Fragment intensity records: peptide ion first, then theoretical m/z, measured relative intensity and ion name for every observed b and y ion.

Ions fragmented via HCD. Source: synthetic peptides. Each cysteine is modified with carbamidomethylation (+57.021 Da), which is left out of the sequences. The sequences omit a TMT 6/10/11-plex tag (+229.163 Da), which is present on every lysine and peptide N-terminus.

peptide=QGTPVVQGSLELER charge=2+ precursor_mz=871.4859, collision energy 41
175.1190 | 100 y1
304.1616 | 11 y2
358.2288 | 71 b1
415.2502 | 63 b2
417.2456 | 42 y3
516.2979 | 77 b3
546.2882 | 10 y4
613.3507 | 4 b4
659.3723 | 9 y5
664.3644 | 3 y12²⁺
712.4191 | 71 b5
746.4043 | 8 y6
803.4258 | 20 y7
811.4875 | 35 b6
931.4843 | 15 y8
939.5461 | 10 b7
996.5676 | 6 b8
1030.5527 | 18 y9
1083.5996 | 8 b9
1129.6212 | 7 y10
1196.6836 | 3 b10
1226.6740 | 47 y11
1325.7262 | 2 b11
1327.7216 | 3 y12
1384.7430 | 17 y13
1567.8529 | 7 b13

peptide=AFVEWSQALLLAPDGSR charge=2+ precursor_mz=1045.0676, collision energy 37
175.1190 | 20 y1
301.2073 | 46 b1
319.1725 | 100 y3
448.2757 | 57 b2
531.2521 | 25 y5
547.3442 | 35 b3
602.2892 | 22 y6
676.3867 | 55 b4
715.3734 | 13 y7
828.4574 | 13 y8
862.4661 | 14 b5
941.5414 | 12 y9
949.4981 | 10 b6
1012.5786 | 9 y10
1077.5566 | 9 b7
1148.5938 | 17 b8
1227.6692 | 12 y12
1261.6779 | 12 b9
1374.7620 | 5 b10
1413.7485 | 9 y13
1542.7911 | 7 y14

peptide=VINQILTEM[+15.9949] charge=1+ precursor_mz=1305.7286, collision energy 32
166.0532 | 2 y1
295.0958 | 2 y2
329.2386 | 27 b1
396.1435 | 2 y3
442.3227 | 26 b2
509.2276 | 1 y4
556.3656 | 26 b3
684.4242 | 94 b4
797.5082 | 100 b5
910.5923 | 70 b6
1011.6400 | 34 b7
1140.6826 | 25 b8

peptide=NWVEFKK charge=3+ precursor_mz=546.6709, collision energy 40
344.2131 | 100 b1
367.2704 | 8 y2²⁺
376.2757 | 62 y1
440.8047 | 44 y3²⁺
505.3260 | 38 y4²⁺
530.2924 | 77 b2
554.8602 | 50 y5²⁺
629.3608 | 45 b3
631.8685 | 16 b6²⁺
647.8998 | 55 y6²⁺
758.4034 | 55 b4
880.6021 | 15 y3
905.4719 | 16 b5
1009.6447 | 35 y4

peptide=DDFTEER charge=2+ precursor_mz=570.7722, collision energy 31
175.1190 | 63 y1
304.1616 | 100 y2
345.1971 | 14 b1
433.2041 | 1 y3
460.2241 | 50 b2
534.2518 | 3 y4
607.2925 | 16 b3
681.3203 | 43 y5
708.3402 | 22 b4
796.3472 | 16 y6
837.3828 | 82 b5
966.4254 | 38 b6

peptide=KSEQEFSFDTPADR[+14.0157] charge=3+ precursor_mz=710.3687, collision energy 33
189.1346 | 64 y1
236.6293 | 2 y4²⁺
294.2177 | 6 b1²⁺
304.1616 | 2 y2
337.7337 | 4 b2²⁺
375.1987 | 1 y3
402.2550 | 27 b3²⁺
466.2843 | 21 b4²⁺
472.2514 | 16 y4
530.8056 | 68 b5²⁺
573.2991 | 57 y5
587.4281 | 3 b1
604.3398 | 41 b6²⁺
647.8558 | 35 b7²⁺
688.3260 | 15 y6
721.3900 | 11 b8²⁺
778.9035 | 100 b9²⁺
803.5027 | 3 b3
829.4273 | 20 b10²⁺
835.3945 | 11 y7
913.4723 | 3 b12²⁺
922.4265 | 17 y8
931.5613 | 2 b4
970.9857 | 22 b13²⁺
1060.6039 | 2 b5
1069.4949 | 10 y9
1198.5375 | 3 y10
1207.6724 | 2 b6
1326.5961 | 3 y11

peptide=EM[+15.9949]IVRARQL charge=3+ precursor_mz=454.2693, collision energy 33
359.2128 | 100 b1
487.2987 | 100 y4
506.2482 | 100 b2
619.3323 | 50 b3

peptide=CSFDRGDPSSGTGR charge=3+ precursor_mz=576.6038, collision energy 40
175.1190 | 62 y1
232.1404 | 13 y2
331.1668 | 2 y7²⁺
333.1881 | 2 y3
390.2096 | 9 y4
448.2183 | 9 b5²⁺
476.7290 | 4 b6²⁺
477.2416 | 23 y5
495.2416 | 10 y10²⁺
534.2425 | 82 b7²⁺
564.2736 | 13 y6
624.3013 | 10 b3
626.2892 | 4 y12²⁺
661.3264 | 100 y7
669.8053 | 3 y13²⁺
698.3116 | 4 b11²⁺
739.3282 | 20 b4
777.3463 | 5 b13²⁺
833.3748 | 5 y9

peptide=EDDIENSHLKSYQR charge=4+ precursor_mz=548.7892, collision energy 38
175.1190 | 11 y1
303.1775 | 3 y2
359.2128 | 4 b1
387.5628 | 12 y7³⁺
416.5735 | 5 y8³⁺
454.5878 | 4 y9³⁺
455.7690 | 33 y5²⁺
466.2408 | 2 y3
474.2397 | 13 b2
497.6020 | 2 y10³⁺
512.3110 | 60 y6²⁺
535.2966 | 2 y11³⁺
547.2946 | 2 b10³⁺
553.2729 | 12 y4
580.8405 | 36 y7²⁺
585.2673 | 3 b8²⁺
589.2667 | 100 b3
624.3565 | 23 y8²⁺
673.3459 | 5 b13³⁺
681.3780 | 30 y9²⁺
702.3508 | 26 b4
745.8993 | 14 y10²⁺
831.3934 | 15 b5
910.5308 | 1 y5
917.4683 | 2 y13²⁺
945.4363 | 5 b6
1032.4683 | 4 b7

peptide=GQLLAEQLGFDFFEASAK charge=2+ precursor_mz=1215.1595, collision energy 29
287.1917 | 7 b1
376.2757 | 50 y1
415.2502 | 30 b2
447.3128 | 29 y2
528.3343 | 50 b3
534.3448 | 41 y3
605.3820 | 47 y4
641.4184 | 80 b4
712.4555 | 58 b5
734.4246 | 25 y5
841.4981 | 72 b6
881.4930 | 22 y6
969.5566 | 72 b7
1028.5614 | 75 y7
1082.6407 | 85 b8
1139.6622 | 26 b9
1143.5884 | 32 y8
1286.7306 | 23 b10
1290.6567 | 22 y9
1347.6782 | 100 y10
1401.7576 | 62 b11
1460.7623 | 41 y11
1548.8259 | 14 b12
1588.8209 | 32 y12
1695.8944 | 9 b13
1717.8635 | 29 y13
1788.9006 | 40 y14
1824.9370 | 18 b14
1895.9741 | 12 b15
1901.9846 | 15 y15
1983.0061 | 6 b16

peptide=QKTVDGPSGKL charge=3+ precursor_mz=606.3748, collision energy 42
132.1019 | 4 y1
358.2288 | 17 b1
408.7708 | 20 b3²⁺
458.3050 | 11 b4²⁺
489.3598 | 7 y2
515.8185 | 100 b5²⁺
544.3292 | 8 b6²⁺
546.3813 | 12 y3
592.8556 | 4 b7²⁺
633.4133 | 11 y4
664.8824 | 6 b9²⁺
715.4867 | 4 b2
730.4661 | 23 y5
787.4875 | 71 y6
816.5344 | 5 b3
902.5145 | 18 y7
1001.5829 | 6 y8
1030.6298 | 10 b5
1087.6511 | 4 b6
1102.6306 | 5 y9

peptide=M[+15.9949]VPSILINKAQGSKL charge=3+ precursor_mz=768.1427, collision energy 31
377.2056 | 41 b1
476.2740 | 34 b2
489.3598 | 5 y2
576.3918 | 6 y3
595.3871 | 14 y7²⁺
633.4133 | 24 y4
652.4086 | 21 y8²⁺
660.3588 | 2 b4
708.9506 | 18 y9²⁺
735.9595 | 27 b9²⁺
761.4719 | 19 y5
765.4926 | 19 y10²⁺
771.4781 | 11 b10²⁺
773.4429 | 8 b5
822.0346 | 10 y11²⁺
832.5090 | 26 y6
835.5074 | 12 b11²⁺
865.5507 | 5 y12²⁺
886.5269 | 6 b6
914.0770 | 100 y13²⁺
963.6113 | 24 y14²⁺
999.6110 | 2 b7
1113.6539 | 2 b8
1189.7668 | 2 y7
1303.8098 | 7 y8
1416.8939 | 2 y9
1670.0076 | 2 b11